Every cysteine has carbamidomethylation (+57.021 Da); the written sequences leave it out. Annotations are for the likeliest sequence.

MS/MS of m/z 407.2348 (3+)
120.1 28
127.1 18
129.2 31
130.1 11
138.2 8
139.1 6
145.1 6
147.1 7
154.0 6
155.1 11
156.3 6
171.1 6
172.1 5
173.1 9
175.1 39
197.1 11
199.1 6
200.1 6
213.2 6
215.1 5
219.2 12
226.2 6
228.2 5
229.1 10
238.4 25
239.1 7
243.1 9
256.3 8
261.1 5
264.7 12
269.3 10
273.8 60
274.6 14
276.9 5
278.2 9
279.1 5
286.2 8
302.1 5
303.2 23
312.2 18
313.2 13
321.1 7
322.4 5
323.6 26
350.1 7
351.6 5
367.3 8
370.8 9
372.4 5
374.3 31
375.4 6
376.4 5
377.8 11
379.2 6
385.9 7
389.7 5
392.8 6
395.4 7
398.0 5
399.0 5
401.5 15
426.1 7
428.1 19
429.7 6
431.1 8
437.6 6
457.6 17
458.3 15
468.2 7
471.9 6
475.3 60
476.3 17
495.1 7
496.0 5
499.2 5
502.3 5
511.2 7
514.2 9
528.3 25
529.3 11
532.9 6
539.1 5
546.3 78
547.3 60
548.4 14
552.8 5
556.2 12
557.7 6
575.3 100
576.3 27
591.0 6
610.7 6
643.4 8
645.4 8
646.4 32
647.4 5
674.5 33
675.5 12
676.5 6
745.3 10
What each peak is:
y1+ 175.1
y2+ 303.2
y3+ 374.3
y4+ 475.3
y4++ 238.4
y5+ 546.3
y5++ 273.8
y6+ 645.4
b4+ 428.1
b5+ 575.3
b7+ 745.3
y2-NH3+ 286.2
y5-H2O+ 528.3
b2-NH3+ 239.1
a2+ 228.2
precursor-H2O+++ 401.5
imm F 120.1
y3+ iso1 375.4
y4+ iso1 476.3
y5-H2O+ iso1 529.3
b5+ iso1 576.3
Sequence: VRDGFVATAKR
ID confidence: 99%
Modifications: none
Elemental formula: C53H90N18O15
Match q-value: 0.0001
Neutral mass: 1218.683 Da

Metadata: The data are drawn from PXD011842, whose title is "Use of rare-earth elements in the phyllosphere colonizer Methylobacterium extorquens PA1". This sample is of Methylorubrum extorquens PA1 origin. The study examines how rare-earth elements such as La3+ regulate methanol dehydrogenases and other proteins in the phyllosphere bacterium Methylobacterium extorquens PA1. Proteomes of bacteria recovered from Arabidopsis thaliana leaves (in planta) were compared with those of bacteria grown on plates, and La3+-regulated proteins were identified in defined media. Sample details: strain: PA1; material: bacterial cells; setting: in planta (Arabidopsis thaliana phyllosphere). Digest: trypsin. Instrument: Orbitrap Fusion (fragmentation by HCD). The fragment scans are low resolution (about ±0.5 m/z).